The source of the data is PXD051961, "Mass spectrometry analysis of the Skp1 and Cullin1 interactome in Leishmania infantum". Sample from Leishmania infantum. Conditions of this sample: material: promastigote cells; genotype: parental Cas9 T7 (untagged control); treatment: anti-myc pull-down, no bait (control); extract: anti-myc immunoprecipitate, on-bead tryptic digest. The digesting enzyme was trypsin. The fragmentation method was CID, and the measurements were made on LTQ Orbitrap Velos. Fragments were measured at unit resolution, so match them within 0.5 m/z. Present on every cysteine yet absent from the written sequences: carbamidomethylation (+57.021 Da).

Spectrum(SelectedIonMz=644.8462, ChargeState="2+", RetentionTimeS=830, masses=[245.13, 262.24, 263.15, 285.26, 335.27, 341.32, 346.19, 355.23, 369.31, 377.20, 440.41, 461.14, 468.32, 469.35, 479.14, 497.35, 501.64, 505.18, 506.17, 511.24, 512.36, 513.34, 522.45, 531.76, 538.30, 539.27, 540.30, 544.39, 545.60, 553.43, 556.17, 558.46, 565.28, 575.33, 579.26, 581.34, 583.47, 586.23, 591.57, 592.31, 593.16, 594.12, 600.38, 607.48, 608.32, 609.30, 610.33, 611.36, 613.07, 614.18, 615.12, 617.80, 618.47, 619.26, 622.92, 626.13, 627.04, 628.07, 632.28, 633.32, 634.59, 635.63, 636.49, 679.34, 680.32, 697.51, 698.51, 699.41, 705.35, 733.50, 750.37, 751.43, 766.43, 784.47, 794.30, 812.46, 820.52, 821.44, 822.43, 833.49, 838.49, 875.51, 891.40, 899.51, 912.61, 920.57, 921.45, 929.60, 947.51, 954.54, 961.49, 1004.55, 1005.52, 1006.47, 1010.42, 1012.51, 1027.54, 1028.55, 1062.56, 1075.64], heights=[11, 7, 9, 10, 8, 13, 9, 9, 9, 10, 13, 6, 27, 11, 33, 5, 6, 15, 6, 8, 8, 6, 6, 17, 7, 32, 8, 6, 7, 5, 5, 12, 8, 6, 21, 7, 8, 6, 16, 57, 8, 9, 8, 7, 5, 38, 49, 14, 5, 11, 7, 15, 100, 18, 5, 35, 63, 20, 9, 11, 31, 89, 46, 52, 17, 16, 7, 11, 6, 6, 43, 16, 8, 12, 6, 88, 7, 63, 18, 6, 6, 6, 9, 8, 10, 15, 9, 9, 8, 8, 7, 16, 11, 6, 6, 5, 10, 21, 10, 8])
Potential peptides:
1) ILAAVAASSQDSR - confident, 99%
Modifications: none | Chemical formula: C53H93N17O20 | Theoretical neutral mass: 1287.6783 Da | Precursor mass error: -0.3 ppm | Share of listed intensity explained: 43% | Cleavages seen: 9 of 12 | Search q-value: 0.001
Fragment assignments: y2+ at 262.24, y3+ at 377.20, y4+ at 505.18, y5+ at 592.31, y6+ at 679.34, y7+ at 750.37, y8+ at 821.44, y9+ at 920.57, y11+ at 1062.56, y11++ at 531.76, b4+ at 369.31, b5+ at 468.32, b6+ at 539.27, b7+ at 610.33, b8+ at 697.51, b9+ at 784.47, b10+ at 912.61, b11+ at 1027.54, y2-NH3+ at 245.13, y5-NH3+ at 575.33, b9-H2O+ at 766.43, a4+ at 341.32, a5+ at 440.41, prec-H2O++ at 635.63, b5+ M+1 at 469.35, y4+ M+1 at 506.17, b6+ M+1 at 540.30, y5+ M+1 at 593.16, b7+ M+1 at 611.36, y6+ M+1 at 680.32, b8+ M+1 at 698.51, y7+ M+1 at 751.43, y8+ M+1 at 822.43, y9+ M+1 at 921.45